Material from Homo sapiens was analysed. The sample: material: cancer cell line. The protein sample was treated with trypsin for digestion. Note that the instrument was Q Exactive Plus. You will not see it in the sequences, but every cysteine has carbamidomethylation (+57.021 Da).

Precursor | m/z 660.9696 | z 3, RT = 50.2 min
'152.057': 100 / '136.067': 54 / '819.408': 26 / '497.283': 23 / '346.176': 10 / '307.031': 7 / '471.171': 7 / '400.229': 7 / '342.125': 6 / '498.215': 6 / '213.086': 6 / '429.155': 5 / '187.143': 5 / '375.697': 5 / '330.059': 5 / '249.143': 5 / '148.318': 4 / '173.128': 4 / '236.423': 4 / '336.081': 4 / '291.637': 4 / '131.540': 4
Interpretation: ISYIPDEEVSS[Phospho]PSPPQR
Probability: 0.35
Competing matches: ISYIPDEEVSSPS[Phospho]PPQR (confidence 0.20)
These differ only in where the modification sits.
Measured neutral mass: 1979.887 Da
Ion assignments under the best match: 173.128: a2 | 249.143: y4++ | 346.176: b3-H2O | 375.697: y7-H3PO4++ | 400.229: y3 | 497.283: y4